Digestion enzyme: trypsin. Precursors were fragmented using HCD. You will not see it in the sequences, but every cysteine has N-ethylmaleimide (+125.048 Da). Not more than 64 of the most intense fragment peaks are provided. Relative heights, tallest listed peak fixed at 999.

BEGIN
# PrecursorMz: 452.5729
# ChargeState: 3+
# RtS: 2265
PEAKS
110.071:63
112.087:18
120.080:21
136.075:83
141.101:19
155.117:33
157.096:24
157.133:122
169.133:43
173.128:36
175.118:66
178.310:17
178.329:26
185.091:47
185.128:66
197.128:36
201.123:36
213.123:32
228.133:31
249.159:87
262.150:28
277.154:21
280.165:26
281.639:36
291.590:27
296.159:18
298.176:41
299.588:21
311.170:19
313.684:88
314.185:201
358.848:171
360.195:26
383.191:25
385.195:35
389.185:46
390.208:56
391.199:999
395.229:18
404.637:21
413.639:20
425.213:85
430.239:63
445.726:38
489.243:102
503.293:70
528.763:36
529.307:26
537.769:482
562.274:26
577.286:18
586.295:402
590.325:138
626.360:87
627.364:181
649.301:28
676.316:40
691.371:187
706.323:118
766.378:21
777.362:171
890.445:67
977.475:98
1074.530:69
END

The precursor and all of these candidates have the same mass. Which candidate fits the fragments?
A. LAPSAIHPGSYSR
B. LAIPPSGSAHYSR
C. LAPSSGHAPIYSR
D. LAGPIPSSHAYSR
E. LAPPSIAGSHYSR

Option: E; peptide: LAPPSIAGSHYSR. Count the b and y ions that match: 7 for A, 9 for B, 7 for C, 5 for D and 17 for E.

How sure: high, 99%
Peak identities: y1 +R at 175.118, y2 +S at 262.150, y3 +Y at 425.213, y4 +H at 562.274, y4^2 at 281.639, y5 +S at 649.301, y6 +G at 706.323, y7 +A at 777.362, y7^2 at 389.185, y8 +I at 890.445, y8^2 at 445.726, y9 +S at 977.475, y9^2 at 489.243, y10 +P at 1074.530, y10^2 at 537.769, y10^3 at 358.848, y11^2 +P at 586.295, y11^3 at 391.199, b2 +LA at 185.128, y10-18^2 at 528.763, y11-18^2 at 577.286, a2 at 157.133, int(PS-28) at 157.096, int(SI-28) at 173.128, int(PS) at 185.091, int(SI) at 201.123, int(PSI-18) at 280.165, int(PSI) at 298.176, int(PPSI) at 395.229, immonium H at 110.071, immonium R-17 at 112.087, immonium Y at 136.075